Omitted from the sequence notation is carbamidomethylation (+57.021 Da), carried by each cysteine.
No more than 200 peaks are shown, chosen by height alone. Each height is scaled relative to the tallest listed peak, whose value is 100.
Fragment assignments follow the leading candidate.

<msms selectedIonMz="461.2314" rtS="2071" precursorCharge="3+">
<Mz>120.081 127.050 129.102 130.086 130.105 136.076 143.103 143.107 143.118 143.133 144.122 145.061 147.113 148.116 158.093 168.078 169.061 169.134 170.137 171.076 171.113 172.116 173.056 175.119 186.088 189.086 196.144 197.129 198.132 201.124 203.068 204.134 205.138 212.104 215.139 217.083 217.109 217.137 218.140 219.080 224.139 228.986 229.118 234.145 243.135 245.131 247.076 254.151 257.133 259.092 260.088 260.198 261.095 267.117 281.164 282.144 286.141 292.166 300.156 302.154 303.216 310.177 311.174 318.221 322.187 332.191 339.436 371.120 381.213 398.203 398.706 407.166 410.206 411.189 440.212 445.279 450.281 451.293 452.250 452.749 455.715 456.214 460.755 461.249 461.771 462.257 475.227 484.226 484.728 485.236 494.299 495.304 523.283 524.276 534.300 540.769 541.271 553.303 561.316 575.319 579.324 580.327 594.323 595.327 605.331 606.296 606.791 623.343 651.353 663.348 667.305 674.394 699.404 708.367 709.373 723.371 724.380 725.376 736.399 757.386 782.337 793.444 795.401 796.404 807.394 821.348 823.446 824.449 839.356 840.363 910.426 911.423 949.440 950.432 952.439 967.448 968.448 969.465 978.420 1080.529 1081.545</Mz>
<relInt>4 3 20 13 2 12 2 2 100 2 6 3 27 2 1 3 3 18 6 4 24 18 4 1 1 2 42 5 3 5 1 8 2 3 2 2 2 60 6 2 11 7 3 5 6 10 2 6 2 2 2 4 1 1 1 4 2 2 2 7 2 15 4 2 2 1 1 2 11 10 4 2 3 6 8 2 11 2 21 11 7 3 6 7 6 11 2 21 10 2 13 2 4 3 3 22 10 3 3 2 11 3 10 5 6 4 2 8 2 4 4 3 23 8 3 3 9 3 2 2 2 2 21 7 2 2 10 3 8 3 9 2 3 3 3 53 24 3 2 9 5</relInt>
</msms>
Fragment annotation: 120.081 [imm(F)], 129.102 [y1-H2O+], 130.086 [y1-NH3+], 130.105 [y1-H2O+ iso1], 143.118 [a2+], 144.122 [a2+ iso1], 145.061 [int. GD-CO], 147.113 [y1+], 148.116 [y1+ iso1], 171.113 [b2+], 173.056 [int. GD], 189.086 [int. SE-CO], 203.068 [int. DS], 217.083 [int. SE], 217.137 [int. IM-CO], 218.140 [int. IM-CO iso1], 245.131 [int. IM], 259.092 [int. EE], 260.088 [int. GDS], 281.164 [y4-H2O++], 286.141 [int. LGD], 302.154 [b3+], 303.216 [y2+], 398.203 [y6++], 398.706 [y6++ iso1], 450.281 [y3+], 455.715 [y7++], 456.214 [y7++ iso1], 475.227 [y8-H2O++], 484.226 [y8++], 484.728 [y8++ iso1], 540.769 [y9++], 541.271 [y9++ iso1], 561.316 [y4-H2O+], 579.324 [y4+], 580.327 [y4+ iso1], 606.296 [y10++], 708.367 [y5+], 709.373 [y5+ iso1], 795.401 [y6+], 796.404 [y6+ iso1], 910.426 [y7+], 911.423 [y7+ iso1], 949.440 [y8-H2O+], 950.432 [y8-NH3+], 967.448 [y8+], 968.448 [y8+ iso1], 1080.529 [y9+]
Top candidate: GIMLGDSEEFRK
Confidence: 0.99
PTMs: none | Theoretical neutral mass: 1380.6708 Da | Mass error: +1.2 ppm | Backbone bonds with an ion: 10 of 11 | Measured neutral mass: 1380.672 Da

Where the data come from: The sample: organism: Metallosphaera javensis; material: whole cells; treatment: none (host monoculture). Digestion was done with trypsin. Which instrument and fragmentation? Orbitrap Exploris 480 and HCD.